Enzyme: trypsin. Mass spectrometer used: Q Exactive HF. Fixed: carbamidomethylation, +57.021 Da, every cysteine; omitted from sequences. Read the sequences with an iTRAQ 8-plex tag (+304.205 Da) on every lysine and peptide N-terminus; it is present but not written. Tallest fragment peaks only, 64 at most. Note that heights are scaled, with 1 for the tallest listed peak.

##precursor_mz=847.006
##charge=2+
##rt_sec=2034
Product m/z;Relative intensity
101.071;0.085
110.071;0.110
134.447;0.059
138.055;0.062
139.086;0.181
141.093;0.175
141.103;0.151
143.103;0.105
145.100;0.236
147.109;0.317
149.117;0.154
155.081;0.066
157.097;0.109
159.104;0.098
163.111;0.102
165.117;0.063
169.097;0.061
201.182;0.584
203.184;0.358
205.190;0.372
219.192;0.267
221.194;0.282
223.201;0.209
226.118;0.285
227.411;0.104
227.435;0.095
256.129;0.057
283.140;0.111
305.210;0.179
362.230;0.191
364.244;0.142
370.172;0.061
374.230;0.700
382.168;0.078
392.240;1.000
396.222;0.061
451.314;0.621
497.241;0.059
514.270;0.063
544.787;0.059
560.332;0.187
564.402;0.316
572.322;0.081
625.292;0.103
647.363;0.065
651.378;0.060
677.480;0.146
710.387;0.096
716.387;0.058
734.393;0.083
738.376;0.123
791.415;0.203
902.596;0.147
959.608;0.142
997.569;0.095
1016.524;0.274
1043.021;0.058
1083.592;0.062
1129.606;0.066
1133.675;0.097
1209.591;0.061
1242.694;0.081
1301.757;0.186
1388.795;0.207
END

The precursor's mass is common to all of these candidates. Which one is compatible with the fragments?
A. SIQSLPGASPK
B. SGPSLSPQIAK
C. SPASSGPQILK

Candidate C: SPASSGPQILK.

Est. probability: 99%
Peaks accounted for: 101.07 -> imm(Q); 256.13 -> int(PAS); 283.14 -> int(GPQ); 305.21 -> intact tag; 364.24 -> a1; 370.17 -> int(SGPQ); 392.24 -> b1; 396.22 -> int(GPQI); 451.31 -> y1; 560.33 -> b3; 564.40 -> y2; 647.36 -> b4; 651.38 -> y10(2+); 677.48 -> y3; 716.39 -> b5-H2O; 734.39 -> b5; 791.42 -> b6; 902.60 -> y5; 959.61 -> y6; 1016.52 -> b8; 1129.61 -> b9; 1133.68 -> y8; 1242.69 -> b10; 1301.76 -> y10